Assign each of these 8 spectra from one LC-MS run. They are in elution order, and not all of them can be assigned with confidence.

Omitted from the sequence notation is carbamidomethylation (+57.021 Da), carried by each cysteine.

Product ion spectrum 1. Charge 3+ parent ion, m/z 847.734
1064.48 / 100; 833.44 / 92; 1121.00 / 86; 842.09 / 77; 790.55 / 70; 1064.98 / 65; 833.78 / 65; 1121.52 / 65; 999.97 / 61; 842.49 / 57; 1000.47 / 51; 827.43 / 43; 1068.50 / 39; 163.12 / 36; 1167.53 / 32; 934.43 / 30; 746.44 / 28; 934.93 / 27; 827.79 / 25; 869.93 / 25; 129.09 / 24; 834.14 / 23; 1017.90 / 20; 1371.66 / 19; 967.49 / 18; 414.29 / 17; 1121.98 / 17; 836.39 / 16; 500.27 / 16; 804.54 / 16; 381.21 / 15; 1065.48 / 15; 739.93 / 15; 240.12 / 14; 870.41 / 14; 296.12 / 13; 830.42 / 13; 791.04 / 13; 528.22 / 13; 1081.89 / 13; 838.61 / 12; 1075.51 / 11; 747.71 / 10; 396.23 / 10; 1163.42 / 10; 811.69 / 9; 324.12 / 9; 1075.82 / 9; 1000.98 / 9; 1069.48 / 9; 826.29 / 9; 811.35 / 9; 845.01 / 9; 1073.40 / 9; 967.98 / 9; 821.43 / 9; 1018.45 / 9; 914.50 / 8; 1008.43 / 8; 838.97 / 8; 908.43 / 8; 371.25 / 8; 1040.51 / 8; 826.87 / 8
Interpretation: EK[+43.0058]LEMEMEAARHEHQVMLMR, 35%
Assignments:
- 1064.48: y17++
- 1121.00: y18++
- 842.09: p-H2O+++
- 999.97: y16++
- 934.93: y15++
- 869.93: y14++
- 414.29: b3
- 804.54: y13++
- 739.93: y12++
- 396.23: b3-H2O
- 914.50: y7

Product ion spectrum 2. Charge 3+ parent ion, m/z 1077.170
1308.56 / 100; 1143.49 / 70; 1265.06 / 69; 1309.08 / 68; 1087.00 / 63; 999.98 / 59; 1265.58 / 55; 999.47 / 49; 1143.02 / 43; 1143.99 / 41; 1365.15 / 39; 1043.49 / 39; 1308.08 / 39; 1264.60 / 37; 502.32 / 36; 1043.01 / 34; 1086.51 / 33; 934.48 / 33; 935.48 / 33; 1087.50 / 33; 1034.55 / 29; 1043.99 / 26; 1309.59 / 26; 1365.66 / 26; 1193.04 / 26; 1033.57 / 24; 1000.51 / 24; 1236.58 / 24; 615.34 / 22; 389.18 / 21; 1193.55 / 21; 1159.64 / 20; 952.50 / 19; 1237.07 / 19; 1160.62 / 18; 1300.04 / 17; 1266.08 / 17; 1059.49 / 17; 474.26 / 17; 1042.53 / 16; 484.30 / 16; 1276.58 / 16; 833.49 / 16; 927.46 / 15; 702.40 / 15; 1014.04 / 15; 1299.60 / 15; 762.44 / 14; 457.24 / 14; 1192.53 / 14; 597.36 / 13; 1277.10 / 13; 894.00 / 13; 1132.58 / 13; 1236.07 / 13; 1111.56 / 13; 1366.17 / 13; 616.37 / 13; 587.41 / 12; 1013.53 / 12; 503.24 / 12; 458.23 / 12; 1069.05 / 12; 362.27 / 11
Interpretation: GSDELLSGSVLSSPNSN[+0.9840]M[+15.9949]SSMVVTANGNDSKK, 50%; GSDELLSGSVLSSPN[+0.9840]SNM[+15.9949]SSMVVTANGNDSKK, 10%; GSDELLSGSVLSSPNSNMSSM[+15.9949]VVTAN[+0.9840]GNDSKK, 10%
The fragments leave the site open.
Assignments (top candidate):
- 1308.56: y26++
- 1143.49: y22++
- 1265.06: y25++
- 999.47: y19++
- 502.32: b5
- 1043.01: y20++
- 1086.51: y21++
- 934.48: y9
- 1193.04: y23++
- 1033.57: y10
- 615.34: b6
- 389.18: b4
- 474.26: a5
- 484.30: b5-H2O
- 833.49: y8
- 927.46: b10-H2O
- 702.40: b7
- 762.44: y7
- 597.36: b6-H2O
- 894.00: y17++
- 1132.58: y11
- 1236.07: y24++
- 503.24: b5 isotope
- 362.27: y3

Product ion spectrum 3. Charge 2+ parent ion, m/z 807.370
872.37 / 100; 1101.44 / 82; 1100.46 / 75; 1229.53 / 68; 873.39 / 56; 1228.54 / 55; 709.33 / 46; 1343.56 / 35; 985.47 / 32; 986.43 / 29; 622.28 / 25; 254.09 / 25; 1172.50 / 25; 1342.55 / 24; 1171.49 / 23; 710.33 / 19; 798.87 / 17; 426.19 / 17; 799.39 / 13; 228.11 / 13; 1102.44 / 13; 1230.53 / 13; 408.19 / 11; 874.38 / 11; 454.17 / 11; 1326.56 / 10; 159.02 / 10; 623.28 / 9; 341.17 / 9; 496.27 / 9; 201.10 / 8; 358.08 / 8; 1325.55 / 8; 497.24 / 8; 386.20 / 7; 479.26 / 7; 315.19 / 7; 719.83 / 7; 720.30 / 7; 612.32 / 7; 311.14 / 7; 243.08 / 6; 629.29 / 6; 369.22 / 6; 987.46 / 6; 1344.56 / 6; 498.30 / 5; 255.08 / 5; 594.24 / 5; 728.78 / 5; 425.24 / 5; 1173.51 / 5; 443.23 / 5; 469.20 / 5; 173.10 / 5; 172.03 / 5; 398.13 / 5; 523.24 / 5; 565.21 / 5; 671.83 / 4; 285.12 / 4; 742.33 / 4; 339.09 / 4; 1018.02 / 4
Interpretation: none found

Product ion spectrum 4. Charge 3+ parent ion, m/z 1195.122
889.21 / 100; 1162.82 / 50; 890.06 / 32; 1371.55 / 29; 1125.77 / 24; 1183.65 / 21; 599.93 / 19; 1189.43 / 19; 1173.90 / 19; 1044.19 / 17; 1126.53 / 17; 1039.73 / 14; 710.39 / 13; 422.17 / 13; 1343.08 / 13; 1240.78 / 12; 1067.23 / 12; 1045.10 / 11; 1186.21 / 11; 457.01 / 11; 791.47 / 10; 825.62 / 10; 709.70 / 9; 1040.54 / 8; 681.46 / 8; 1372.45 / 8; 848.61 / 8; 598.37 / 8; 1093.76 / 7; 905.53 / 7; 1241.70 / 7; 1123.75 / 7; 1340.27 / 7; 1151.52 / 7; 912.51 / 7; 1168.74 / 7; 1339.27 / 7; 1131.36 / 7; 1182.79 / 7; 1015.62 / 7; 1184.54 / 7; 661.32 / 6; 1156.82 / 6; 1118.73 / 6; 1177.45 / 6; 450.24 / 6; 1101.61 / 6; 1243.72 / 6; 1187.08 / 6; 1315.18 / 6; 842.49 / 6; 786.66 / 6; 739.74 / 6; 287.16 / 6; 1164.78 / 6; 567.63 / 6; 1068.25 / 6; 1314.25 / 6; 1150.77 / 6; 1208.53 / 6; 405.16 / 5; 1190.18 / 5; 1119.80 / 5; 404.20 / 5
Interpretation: GGDGYDGGYGGFDDYGGYNN[+0.9840]YGYGNDGFDDRM[+15.9949]R, 35%; GGDGYDGGYGGFDDYGGYN[+0.9840]NYGYGNDGFDDRM[+15.9949]R, 35%; GGDGYDGGYGGFDDYGGYNNYGYGN[+0.9840]DGFDDRM[+15.9949]R, 10%; GGDGYDGGYGGFDDYGGYNNYGYGNDGFDDRM[+15.9949]R at M+1, 10%
Assignments (top candidate):
- 1371.55: y24++
- 1125.77: y19++
- 1183.65: y20++
- 599.93: y10++
- 1189.43: p-H2O+++
- 1044.19: y18++
- 1343.08: y23++
- 1240.78: y21++
- 457.01: y7++
- 791.47: y13++
- 709.70: y12++
- 681.46: y11++
- 912.51: y7
- 661.32: b8-H2O
- 450.24: b5
- 842.49: b9
- 287.16: b4

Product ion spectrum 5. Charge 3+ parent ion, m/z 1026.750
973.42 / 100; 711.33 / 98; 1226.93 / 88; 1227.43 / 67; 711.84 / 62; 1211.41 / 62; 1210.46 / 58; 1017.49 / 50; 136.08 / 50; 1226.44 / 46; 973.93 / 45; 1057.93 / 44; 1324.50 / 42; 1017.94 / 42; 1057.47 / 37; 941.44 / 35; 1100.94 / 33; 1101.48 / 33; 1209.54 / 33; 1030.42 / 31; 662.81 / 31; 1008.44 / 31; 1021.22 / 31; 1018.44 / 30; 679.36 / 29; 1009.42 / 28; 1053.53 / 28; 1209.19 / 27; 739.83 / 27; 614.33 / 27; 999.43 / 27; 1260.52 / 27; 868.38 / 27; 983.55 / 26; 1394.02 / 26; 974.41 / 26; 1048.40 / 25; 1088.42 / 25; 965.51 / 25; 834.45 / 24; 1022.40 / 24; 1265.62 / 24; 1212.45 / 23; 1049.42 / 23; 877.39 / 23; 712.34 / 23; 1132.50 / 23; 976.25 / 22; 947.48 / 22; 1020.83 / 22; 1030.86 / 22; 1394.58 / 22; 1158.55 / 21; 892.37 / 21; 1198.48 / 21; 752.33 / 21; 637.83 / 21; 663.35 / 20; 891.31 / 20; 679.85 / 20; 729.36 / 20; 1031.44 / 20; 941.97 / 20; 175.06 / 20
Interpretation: GAYGGGYGGYDDYN[+0.9840]GYNDGYGFGSDRFGR, 35%
Assignments:
- 973.42: y17++
- 1226.93: y22++
- 136.08: imm Y
- 941.44: y8
- 1394.02: y26++
- 1088.42: y19++
- 834.45: y15++
- 1020.83: p-H2O+++
- 1030.86: y18++
- 1198.48: y21++
- 175.06: y1

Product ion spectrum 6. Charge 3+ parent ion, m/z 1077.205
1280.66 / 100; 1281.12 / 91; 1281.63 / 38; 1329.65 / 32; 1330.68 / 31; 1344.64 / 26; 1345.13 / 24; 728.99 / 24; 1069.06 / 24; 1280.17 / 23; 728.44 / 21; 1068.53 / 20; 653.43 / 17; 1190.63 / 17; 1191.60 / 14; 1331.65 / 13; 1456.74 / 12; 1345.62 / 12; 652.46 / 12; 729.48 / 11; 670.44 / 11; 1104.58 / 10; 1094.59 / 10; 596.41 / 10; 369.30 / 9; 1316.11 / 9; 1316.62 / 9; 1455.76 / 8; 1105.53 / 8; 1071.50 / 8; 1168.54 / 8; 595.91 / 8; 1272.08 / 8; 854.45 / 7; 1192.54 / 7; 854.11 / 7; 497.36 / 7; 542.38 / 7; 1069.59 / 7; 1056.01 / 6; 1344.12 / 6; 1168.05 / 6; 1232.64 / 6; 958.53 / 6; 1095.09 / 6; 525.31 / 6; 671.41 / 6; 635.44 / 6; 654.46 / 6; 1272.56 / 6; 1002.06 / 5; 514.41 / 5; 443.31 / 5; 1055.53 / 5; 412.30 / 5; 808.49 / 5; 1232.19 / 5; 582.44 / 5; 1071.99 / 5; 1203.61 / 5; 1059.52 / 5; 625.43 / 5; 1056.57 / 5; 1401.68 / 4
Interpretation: VGGTNLGAPGAFGQSPFSQPPAPPHQN[+0.9840]TFPPR, 50%; VGGTNLGAPGAFGQSPFSQ[+0.9840]PPAPPHQNTFPPR, 20%; VGGTNLGAPGAFGQSPFSQPPAPPHQ[+0.9840]NTFPPR, 15%
The fragments leave the site open.
Assignments (top candidate):
- 1280.66: y24++
- 1344.64: y26++
- 728.99: y13++
- 1068.53: b23++
- 653.43: b8-NH3
- 1191.60: y10
- 1456.74: y13
- 652.46: b8-H2O
- 670.44: b8
- 1094.59: y9
- 596.41: y10++
- 369.30: y3
- 1316.11: y25++
- 1071.50: p-H2O+++
- 1192.54: y10 isotope
- 542.38: b6
- 1168.05: y21++
- 958.53: y17++
- 525.31: b6-NH3
- 671.41: b8 isotope
- 654.46: b8-NH3 isotope
- 1002.06: y18++
- 412.30: b5-NH3
- 1232.19: y23++
- 1203.61: y22++
- 1059.52: b23-H2O++

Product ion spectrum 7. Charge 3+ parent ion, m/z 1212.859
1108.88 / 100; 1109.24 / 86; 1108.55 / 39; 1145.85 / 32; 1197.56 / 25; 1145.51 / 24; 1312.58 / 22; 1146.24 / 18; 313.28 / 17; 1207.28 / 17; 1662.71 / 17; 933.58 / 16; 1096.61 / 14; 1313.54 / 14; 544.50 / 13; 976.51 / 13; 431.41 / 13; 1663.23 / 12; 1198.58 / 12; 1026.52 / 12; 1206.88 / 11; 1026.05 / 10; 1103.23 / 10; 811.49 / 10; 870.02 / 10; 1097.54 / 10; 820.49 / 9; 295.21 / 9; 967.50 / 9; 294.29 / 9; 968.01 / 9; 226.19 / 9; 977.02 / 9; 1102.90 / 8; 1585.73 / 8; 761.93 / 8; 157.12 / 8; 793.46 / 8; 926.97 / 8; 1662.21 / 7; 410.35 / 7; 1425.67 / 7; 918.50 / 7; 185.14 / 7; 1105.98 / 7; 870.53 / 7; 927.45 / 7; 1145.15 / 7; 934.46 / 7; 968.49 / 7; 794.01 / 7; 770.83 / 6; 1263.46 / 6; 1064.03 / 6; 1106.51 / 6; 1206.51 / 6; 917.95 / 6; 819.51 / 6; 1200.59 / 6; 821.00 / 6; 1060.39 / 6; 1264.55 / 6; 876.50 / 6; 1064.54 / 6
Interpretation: SPQPPVEEEDEHFDDTVVCLDTYNCDLHFK at M+1, 90%
Calculated monoisotopic mass: 3634.5504 Da; Explained intensity: 52%; Bonds covered: 16 of 29; Residues whose order the peaks leave open: S1-P2, P5-D10, E11-D15, C25-D26, F29-K30
Assignments:
- 1108.88: y27+++
- 1108.55: b10
- 1197.56: y9
- 1312.58: y10
- 313.28: b3
- 933.58: y7
- 1096.61: y8
- 1313.54: y10 isotope
- 544.50: y4
- 976.51: b17++ or b9-NH3
- 431.41: y3
- 1198.58: y9 isotope
- 1206.88: p-H2O+++
- 1026.05: b18++
- 1097.54: y8 isotope
- 295.21: b3-H2O
- 967.50: b17-H2O++
- 294.29: y2
- 1585.73: y12
- 793.46: y12++
- 926.97: b16++
- 1662.21: y27++
- 410.35: b4
- 1425.67: y11
- 185.14: b2
- 1105.98: b19++
- 934.46: y7 isotope
- 917.95: b16-H2O++
- 819.51: y6
- 876.50: b15++

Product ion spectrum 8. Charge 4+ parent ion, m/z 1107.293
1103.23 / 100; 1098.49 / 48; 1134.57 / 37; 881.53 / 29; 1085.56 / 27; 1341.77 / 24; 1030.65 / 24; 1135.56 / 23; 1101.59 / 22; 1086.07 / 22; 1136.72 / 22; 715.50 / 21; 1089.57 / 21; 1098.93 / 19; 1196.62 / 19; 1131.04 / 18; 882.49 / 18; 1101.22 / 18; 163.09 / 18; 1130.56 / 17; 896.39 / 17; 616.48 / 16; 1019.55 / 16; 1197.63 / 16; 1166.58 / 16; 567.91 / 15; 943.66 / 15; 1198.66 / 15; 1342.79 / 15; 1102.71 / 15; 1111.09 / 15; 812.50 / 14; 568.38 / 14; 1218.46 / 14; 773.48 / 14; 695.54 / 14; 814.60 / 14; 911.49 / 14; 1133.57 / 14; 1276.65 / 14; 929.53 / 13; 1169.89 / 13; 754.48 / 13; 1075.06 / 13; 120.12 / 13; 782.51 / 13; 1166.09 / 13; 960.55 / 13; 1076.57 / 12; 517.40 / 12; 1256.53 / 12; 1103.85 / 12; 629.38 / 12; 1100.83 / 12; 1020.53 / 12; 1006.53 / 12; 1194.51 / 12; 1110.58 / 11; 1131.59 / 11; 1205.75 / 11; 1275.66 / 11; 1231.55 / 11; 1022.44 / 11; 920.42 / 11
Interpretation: [+43.0058]-SSEEGKLFVGGLNFNTDEQALEDHFSSFGPISEVVVVKDR, 35%
Assignments:
- 1103.23: p-H2O++++
- 1098.49: y29+++
- 1134.57: b11
- 1030.65: y9
- 1135.56: b11 isotope
- 715.50: y6
- 1130.56: y20++ or y31-H2O+++
- 616.48: y5
- 1166.58: y21++
- 567.91: b11++
- 943.66: y8
- 1218.46: y33+++
- 814.60: y7
- 1075.06: b20-H2O++
- 120.12: imm F
- 517.40: y4

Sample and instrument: The sample analysed here came from Homo sapiens. The protein sample was treated with trypsin for digestion. Mass spectrometer Orbitrap Fusion Lumos, fragmentation HCD. Fragments were measured at unit resolution, so match them within 0.5 m/z.